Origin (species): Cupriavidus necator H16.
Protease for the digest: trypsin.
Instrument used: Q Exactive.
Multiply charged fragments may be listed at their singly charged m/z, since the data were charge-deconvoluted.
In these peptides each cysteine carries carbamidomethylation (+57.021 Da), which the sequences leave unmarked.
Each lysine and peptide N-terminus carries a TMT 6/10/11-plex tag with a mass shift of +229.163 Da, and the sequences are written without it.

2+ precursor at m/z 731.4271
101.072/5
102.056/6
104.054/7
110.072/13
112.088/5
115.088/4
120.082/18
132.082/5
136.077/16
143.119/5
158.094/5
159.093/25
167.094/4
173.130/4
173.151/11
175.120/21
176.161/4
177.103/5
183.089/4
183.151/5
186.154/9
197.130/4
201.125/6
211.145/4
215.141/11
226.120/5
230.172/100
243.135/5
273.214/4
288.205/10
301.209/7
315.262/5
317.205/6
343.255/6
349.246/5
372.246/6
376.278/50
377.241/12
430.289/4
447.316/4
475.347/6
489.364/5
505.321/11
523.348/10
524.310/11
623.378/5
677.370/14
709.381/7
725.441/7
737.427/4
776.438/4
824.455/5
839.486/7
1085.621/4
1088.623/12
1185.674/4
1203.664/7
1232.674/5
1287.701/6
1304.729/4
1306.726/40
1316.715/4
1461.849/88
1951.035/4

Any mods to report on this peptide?
The answer is no.

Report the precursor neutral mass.
1460.840 Da, calculated as (m/z − 1.00728) × 2.

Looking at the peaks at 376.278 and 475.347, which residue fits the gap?
The step is 99.069; valine (V) has residue mass 99.068 and matches it.

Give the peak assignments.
{"y1+ +K": 376.28, "y2+ +V": 475.35, "y4+ +SY": 725.44, "y5+ +N": 839.49, "y7+ +FV": 1085.62, "b1+ +F": 377.24, "b2+ +F": 524.31, "b3+ +V": 623.38, "b4+ +N": 737.43, "b5+ +S": 824.46, "a1+": 349.25, "imm. F": 120.08, "imm. Y": 136.08, "cleaved tag": 230.17}

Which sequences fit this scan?
FFVNSYVK (99%)

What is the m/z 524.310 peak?
The signal at m/z 524.310 corresponds to b2+, namely the first 2 residues (FF), charge 1+.

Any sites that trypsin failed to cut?
No site was missed.